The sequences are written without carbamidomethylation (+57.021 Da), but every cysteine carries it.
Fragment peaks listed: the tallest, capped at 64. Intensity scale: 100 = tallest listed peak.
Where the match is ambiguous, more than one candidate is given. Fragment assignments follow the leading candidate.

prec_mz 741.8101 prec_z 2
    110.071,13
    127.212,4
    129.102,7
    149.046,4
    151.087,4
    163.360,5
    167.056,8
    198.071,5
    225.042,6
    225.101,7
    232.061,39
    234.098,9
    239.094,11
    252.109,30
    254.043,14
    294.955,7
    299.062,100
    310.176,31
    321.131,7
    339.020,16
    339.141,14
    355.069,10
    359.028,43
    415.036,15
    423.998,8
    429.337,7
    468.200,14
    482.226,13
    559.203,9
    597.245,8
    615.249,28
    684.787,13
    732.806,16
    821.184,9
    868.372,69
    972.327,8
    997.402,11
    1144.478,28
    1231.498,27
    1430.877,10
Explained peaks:
110.07  imm. H
129.10  y1-H2O
234.10  b3-H2O
252.11  b3
310.18  y2
321.13  b4-H2O
339.14  b4
468.20  b5-H2O
482.23  y4
597.25  y5
615.25  b6
684.79  y12²⁺
732.81  prec-H2O²⁺
868.37  y8
997.40  y9
1144.48  y10
1231.50  y11
Top hit: GGHSFEPSSDGDYK
Confidence: 99%
Elemental formula: C63H87N17O25
Monoisotopic mass: 1481.6059 Da
Precursor mass error: -0.2 ppm
Explained intensity: 49%
Bond coverage: 8 of 13
Protein: Homeobox protein aristaless-like 3 (ALX3, O95076)
Location: 308-321
Precursor neutral mass: 1481.606 Da
Order taken from the database: P7-S9, G11-D12, Y13-K14

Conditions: This one is from Homo sapiens. The technique used to fragment the peptides was HCD.